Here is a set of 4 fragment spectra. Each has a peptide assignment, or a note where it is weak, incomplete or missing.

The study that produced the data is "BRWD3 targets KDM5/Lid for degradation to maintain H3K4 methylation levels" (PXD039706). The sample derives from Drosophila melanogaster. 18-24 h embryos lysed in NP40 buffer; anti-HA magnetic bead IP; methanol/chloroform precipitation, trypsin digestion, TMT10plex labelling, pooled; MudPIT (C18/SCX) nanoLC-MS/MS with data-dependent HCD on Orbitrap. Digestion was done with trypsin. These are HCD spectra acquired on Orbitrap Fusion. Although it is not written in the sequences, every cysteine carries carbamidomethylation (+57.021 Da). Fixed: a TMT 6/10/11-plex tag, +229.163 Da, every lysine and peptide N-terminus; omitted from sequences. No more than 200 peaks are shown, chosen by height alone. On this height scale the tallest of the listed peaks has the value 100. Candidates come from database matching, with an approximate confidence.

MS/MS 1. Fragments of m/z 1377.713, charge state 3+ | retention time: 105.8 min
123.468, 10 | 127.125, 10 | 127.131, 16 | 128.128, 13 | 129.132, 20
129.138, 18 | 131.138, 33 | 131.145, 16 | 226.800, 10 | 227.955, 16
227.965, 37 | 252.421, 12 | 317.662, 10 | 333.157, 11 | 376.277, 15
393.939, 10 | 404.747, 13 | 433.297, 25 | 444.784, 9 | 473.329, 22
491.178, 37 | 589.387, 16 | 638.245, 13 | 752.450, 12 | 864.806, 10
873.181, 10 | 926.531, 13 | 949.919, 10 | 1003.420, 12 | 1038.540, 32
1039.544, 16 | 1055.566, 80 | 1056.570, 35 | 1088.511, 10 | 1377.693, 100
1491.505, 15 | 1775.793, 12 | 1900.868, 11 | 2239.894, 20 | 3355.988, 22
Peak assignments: none made
First choice: unknown
Measured neutral mass: 4130.117 Da

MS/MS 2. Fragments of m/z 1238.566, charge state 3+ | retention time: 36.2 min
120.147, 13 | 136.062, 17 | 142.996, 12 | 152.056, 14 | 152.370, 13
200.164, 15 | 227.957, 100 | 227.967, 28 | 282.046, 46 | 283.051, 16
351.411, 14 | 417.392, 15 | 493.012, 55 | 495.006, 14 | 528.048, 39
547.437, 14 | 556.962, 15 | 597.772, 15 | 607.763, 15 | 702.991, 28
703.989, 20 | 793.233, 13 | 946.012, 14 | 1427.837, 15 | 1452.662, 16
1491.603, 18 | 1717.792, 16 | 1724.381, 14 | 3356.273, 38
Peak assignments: none made
First choice: no peptide assigned
Measured neutral mass: 3712.676 Da

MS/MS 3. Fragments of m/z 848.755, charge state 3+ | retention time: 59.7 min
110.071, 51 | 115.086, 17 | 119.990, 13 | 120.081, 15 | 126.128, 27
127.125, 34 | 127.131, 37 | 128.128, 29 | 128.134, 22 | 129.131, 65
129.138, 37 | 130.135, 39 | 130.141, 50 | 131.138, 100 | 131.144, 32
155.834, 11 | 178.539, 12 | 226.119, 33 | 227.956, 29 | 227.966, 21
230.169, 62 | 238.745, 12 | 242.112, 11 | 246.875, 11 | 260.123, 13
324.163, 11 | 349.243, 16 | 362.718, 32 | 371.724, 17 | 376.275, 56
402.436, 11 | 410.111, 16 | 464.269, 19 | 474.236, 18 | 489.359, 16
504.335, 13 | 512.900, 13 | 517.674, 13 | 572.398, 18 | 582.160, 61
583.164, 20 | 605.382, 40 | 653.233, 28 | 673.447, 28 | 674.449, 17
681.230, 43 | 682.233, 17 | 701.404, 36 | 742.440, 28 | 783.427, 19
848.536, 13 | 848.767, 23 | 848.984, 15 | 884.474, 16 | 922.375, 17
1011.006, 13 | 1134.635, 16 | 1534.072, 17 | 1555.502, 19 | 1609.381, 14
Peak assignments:
y1 376.28
y2 504.34
y3 605.38
y4 742.44
y4++ 371.72
b5 783.43
b6 884.47
y4-H2O++ 362.72
a1 349.24
internal TGT-H2O 242.11
internal TGT 260.12
imm(H) 110.07
imm(F) 120.08
whole tag 230.17
tag reporter 126.13
tag reporter 127.13
tag reporter 127.13
tag reporter 128.13
tag reporter 128.13
tag reporter 129.13
tag reporter 129.14
tag reporter 130.14
tag reporter 130.14
tag reporter 131.14
tag reporter 131.14
First choice: FTGTFTSEDDCQALHTQK (confidence 0.90)
Modified residues: only the fixed ones | Elemental formula: C104[13C]8H172N26[15N]2O37S | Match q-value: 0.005 | Taxon: Drosophila melanogaster | Measured neutral mass: 2543.243 Da

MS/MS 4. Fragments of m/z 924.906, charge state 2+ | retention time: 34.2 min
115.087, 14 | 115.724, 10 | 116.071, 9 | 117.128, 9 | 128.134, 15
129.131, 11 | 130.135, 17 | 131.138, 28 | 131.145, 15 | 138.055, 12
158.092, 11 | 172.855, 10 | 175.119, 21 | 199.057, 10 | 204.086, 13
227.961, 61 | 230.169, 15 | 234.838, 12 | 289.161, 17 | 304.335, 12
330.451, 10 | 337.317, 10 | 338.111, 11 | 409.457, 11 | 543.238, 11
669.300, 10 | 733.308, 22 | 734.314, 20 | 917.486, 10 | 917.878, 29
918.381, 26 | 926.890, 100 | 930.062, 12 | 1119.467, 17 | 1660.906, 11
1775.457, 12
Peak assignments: none made
First choice: no reliable match
Measured neutral mass: 1847.797 Da